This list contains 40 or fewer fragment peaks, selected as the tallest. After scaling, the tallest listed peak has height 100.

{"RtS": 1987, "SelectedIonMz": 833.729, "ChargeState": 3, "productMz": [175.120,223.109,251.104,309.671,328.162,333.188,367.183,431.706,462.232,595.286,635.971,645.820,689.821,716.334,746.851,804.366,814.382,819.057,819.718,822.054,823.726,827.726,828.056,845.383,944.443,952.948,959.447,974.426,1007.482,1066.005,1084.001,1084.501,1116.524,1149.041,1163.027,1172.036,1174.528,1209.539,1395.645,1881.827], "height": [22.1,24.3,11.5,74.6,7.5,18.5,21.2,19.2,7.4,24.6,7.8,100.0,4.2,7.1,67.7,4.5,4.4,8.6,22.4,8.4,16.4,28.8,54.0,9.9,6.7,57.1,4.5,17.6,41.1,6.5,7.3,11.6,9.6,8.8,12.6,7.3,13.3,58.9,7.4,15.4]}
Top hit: SYTSRPSLDSDVSLEEDRESAR
P(correct): 99%
Modified residues: none; Chemical formula: C101H163N31O43; Calculated monoisotopic mass: 2498.1521 Da; Matched intensity: 88%; Backbone bonds with an ion: 12 of 21; Protein's organism: Homo sapiens; Observed mass: 2498.165 Da; Order not shown by the fragments: S1-Y2, T3-R5, P6-L8, S10-D11, V12-S13, L14-E15, S20-A21
Labelled peaks: 645.820 y11^2+; 309.671 y5^2+; 746.851 y13^2+; 1209.539 b11; 952.948 y17^2+; 828.056 precursor-NH3^3+; 1007.482 b9; 827.726 precursor-H2O^3+; 595.286 b5; 223.109 a2; 175.120 y1; 367.183 y6^2+; 431.706 y7^2+; 333.188 y3; 974.426 y8-NH3; 1881.827 b17; 1174.528 y10-NH3; 1163.027 b21^2+; 1084.501 b19^2+ 13C; 251.104 b2; 845.383 y7-NH3; 1116.524 y20-NH3^2+; 462.232 y4; 1395.645 b13; 1084.001 b19^2+; 716.334 y6-NH3; 944.443 y17-NH3^2+; 1066.005 y19-NH3^2+; 804.366 y14^2+

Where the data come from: The biological material was derived from Homo sapiens. Fragmentation was carried out by HCD.